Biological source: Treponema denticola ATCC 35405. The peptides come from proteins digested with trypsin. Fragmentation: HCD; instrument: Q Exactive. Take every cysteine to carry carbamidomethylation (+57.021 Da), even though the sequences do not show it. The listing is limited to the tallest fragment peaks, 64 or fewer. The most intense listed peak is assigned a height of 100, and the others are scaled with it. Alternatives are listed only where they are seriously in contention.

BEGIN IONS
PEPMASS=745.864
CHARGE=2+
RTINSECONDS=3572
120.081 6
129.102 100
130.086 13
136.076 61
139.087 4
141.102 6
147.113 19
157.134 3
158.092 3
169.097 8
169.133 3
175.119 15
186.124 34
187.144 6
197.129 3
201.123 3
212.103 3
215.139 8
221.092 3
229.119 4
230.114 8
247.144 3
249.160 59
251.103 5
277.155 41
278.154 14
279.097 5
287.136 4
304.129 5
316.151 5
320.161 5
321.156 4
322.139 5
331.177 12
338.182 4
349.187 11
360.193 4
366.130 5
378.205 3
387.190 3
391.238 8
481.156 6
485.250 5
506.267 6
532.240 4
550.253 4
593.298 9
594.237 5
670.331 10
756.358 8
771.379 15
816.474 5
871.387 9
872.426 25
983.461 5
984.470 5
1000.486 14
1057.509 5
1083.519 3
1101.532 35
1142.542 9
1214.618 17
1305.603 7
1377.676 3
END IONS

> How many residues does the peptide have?
Number of residues: 13.

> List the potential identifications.
GKYGTIDYSDLMK, 0.99

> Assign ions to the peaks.
147.113 is y1, 278.154 is y2, 391.238 is y3, 506.267 is y4, 593.298 is y5, 756.358 is y6, 871.387 is y7, 984.470 is y8, 1142.542 is y10, 1305.603 is y11, 186.124 is b2, 349.187 is b3, 129.102 is y1-H2O, 130.086 is y1-NH3, 169.097 is b2-NH3, 331.177 is b3-H2O, 304.129 is int. YGT-H2O, 316.151 is int. SDL, 322.139 is int. YGT, 366.130 is int. DYS, 387.190 is int. GTID, 481.156 is int. DYSD, 136.076 is Imm-Y
Further peaks fit a co-eluting peptide: IYITQTTGQFYR (2+, m/z 745.89): 175.119 is y1, 277.155 is b2, 338.182 is y2, 485.250 is y3, 670.331 is y5, 771.379 is y6, 872.426 is y7, 1000.486 is y8, 1101.532 is y9, 1214.618 is y10, 1377.676 is y11